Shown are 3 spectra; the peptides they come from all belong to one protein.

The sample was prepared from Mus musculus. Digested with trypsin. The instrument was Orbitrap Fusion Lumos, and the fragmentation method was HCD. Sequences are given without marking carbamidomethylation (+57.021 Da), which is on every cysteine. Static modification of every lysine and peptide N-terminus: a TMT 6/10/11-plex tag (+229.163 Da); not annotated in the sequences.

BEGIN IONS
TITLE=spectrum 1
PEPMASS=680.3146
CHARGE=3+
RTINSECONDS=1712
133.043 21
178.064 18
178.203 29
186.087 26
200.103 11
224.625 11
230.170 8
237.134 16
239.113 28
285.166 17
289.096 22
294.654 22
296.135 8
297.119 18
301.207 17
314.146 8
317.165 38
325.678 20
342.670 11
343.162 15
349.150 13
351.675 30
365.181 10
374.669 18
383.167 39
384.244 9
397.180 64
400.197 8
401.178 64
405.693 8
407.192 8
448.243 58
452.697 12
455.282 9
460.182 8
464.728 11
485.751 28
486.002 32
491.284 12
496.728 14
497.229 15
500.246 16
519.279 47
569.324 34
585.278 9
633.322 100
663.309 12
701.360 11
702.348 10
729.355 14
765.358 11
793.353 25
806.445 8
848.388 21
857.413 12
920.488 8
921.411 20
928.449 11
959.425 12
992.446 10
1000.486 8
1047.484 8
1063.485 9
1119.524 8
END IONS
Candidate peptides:
#1 AM[Oxidation]ANCQAAQGQYVHTGS, confident
Labelled peaks:
ion	m/z
b4	633.322
y4	401.178
b2	448.243
b3	519.279
y4-H2O	383.167
b4-CH4SO	569.324
b5	793.353
y8	848.388
imm. C(cam)	133.043
b6	921.411
b1	301.207
y5	500.246
b5-CH4SO	729.355
internal GQY	349.150
y9-NH3	959.425
a3	491.284
y6	663.309
b6-CH4SO	857.413
a5	765.358
b7-CH4SO	928.449
b7	992.446
b3-CH4SO	455.282
b8	1063.485
b2-CH4SO	384.244
internal QGQ	314.146
internal YVH	400.197
internal HTG	296.135
y10	1047.484
tag ion	230.170

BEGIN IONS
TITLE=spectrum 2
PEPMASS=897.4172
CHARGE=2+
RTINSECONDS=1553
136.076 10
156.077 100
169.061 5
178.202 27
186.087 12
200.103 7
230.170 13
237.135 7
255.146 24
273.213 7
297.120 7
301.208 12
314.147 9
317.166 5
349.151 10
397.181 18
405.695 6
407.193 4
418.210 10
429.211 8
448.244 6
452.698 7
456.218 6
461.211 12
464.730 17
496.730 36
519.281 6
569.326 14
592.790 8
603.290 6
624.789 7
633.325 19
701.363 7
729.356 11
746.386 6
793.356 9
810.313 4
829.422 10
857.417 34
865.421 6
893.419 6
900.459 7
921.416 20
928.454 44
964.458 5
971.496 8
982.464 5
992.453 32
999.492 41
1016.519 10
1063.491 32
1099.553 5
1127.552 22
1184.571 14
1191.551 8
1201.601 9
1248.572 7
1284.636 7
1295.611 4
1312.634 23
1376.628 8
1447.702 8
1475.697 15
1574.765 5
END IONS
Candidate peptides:
#1 AM[Oxidation]ANCQAAQGQYVH, confident
Labelled peaks:
ion	m/z
y1	156.077
b7-CH4SO	928.454
b8-CH4SO	999.492
b6-CH4SO	857.417
b7	992.453
b8	1063.491
y2	255.146
b11-CH4SO	1312.634
b9-CH4SO	1127.552
b6	921.416
b4	633.325
b12-CH4SO	1475.697
b10-CH4SO	1184.571
b4-CH4SO	569.326
tag ion	230.170
b1	301.208
b5-CH4SO	729.356
internal GQY	349.151
y3	418.210
imm. Y	136.076
b5	793.356
internal QGQ	314.147
b11	1376.628
b9	1191.551
a1	273.213
y2-H2O	237.135
b10	1248.572
b3	519.281
a6	893.419
precursor-CH4SO++	865.421
y5	603.290
b2	448.244
a7	964.458
b13-CH4SO	1574.765

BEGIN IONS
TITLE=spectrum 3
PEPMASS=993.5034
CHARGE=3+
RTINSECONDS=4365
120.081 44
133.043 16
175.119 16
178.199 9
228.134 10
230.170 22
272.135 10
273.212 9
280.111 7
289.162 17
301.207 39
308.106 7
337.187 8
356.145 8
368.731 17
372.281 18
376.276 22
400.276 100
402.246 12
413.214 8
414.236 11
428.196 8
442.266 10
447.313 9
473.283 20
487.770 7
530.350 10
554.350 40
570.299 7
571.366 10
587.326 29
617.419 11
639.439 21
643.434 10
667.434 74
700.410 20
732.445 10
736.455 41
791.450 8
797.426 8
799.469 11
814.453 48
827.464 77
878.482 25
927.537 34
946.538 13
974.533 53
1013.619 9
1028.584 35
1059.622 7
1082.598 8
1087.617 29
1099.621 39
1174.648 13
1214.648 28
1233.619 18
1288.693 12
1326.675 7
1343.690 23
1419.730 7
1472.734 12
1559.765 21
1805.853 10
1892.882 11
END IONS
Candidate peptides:
#1 AVPGICFLSGGMSEEDATLNLNAINR, confident
Labelled peaks:
ion	m/z
b2	400.276
b6	827.464
b5	667.434
b7	974.533
y7	814.453
imm. F	120.081
b4	554.350
y10	1099.621
b1	301.207
y9	1028.584
y8	927.537
y5	587.326
b8	1087.617
y11	1214.648
y12	1343.690
tag ion	230.170
a5	639.439
y14	1559.765
y6	700.410
y4	473.283
a2	372.281
y2	289.162
imm. C(cam)	133.043
y1	175.119
a7	946.538
b9	1174.648
y13	1472.734
b11	1288.693
y3	402.246
a6	799.469
internal LN	228.134
internal TLNL	442.266
y2-NH3	272.135
a1	273.212
y7-NH3	797.426
internal PGIC	428.196
y10-NH3	1082.598
internal NLNA	413.214
y12-NH3	1326.675
y5-NH3	570.299
b12	1419.730
internal CF	308.106
internal CF-CO	280.111
a8	1059.622

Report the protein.
Fructose-bisphosphate aldolase B (Aldob, Q91Y97).

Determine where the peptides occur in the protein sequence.
AVPGICFLSGGMSEEDATLNLNAINR (264-289), AMANCQAAQGQYVH (332-345), AMANCQAAQGQYVHTGS (332-348).

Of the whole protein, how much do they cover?
Of the 364 residues in the protein, the peptides cover 43, or 12%.